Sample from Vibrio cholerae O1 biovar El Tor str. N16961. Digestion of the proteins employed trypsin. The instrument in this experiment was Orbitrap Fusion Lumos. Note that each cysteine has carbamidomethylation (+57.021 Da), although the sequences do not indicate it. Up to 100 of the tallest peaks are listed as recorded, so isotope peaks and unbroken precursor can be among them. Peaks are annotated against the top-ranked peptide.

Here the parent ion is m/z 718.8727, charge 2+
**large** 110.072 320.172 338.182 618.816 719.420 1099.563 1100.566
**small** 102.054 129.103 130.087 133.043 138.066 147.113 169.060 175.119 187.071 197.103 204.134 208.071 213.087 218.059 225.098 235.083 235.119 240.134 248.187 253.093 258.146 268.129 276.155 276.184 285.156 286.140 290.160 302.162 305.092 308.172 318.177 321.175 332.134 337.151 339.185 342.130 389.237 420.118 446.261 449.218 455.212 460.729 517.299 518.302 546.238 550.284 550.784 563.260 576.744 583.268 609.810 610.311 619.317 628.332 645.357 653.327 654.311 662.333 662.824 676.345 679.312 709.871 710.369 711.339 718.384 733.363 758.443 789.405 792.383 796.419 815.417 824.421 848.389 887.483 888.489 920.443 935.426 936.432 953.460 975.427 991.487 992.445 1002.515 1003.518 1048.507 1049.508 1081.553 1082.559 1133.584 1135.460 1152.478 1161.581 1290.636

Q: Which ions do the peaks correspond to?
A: 147.113 is y1; 276.155 is y2; 389.237 is y3; 446.261 is y4; 517.299 is y5; 645.357 is y6; 758.443 is y7; 887.483 is y8; 1002.515 is y9; 1099.563 is y10; 550.284 is y10++; 618.816 is y11++; 662.333 is y12++; 338.182 is b3; 679.312 is b6; 792.383 is b7; 920.443 is b8; 460.729 is b8++; 991.487 is b9; 1048.507 is b10; 1161.581 is b11; 1290.636 is b12; 129.103 is y1-H2O; 130.087 is y1-NH3; 258.146 is y2-H2O; 628.332 is y6-NH3; 1081.553 is y10-H2O; 609.810 is y11-H2O++; 653.327 is y12-H2O++; 320.172 is b3-H2O; 709.871 is precursor-H2O++; 197.103 is int SH-CO; 213.087 is int PD; 225.098 is int SH; 235.119 is int HP; 342.130 is int PDE; 455.212 is int PDEL; 654.311 is int PDELQA; 102.054 is Imm-E; 110.072 is Imm-H; 321.175 is b3-H2O 13C; 339.185 is b3 13C; 518.302 is y5 13C; 550.784 is y10++ 13C; 610.311 is y11-H2O++ 13C; 619.317 is y11++ 13C; 710.369 is precursor-H2O++ 13C; 888.489 is y8 13C; 1003.518 is y9 13C; 1049.508 is b10 13C; 1082.559 is y10-H2O 13C; 1100.566 is y10 13C

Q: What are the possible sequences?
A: ISHPDELQAGLEK [almost certain]
Likely co-fragmented peptide: EGVCGSDGLNMNGK/2 at m/z 719.31, with 187.071 is b2; 204.134 is y2; 286.140 is b3; 318.177 is y3; 449.218 is y4; 563.260 is y5; 676.345 is y6; 733.363 is y7; 848.389 is y8; 935.426 is y9; 992.445 is y10; 1152.478 is y11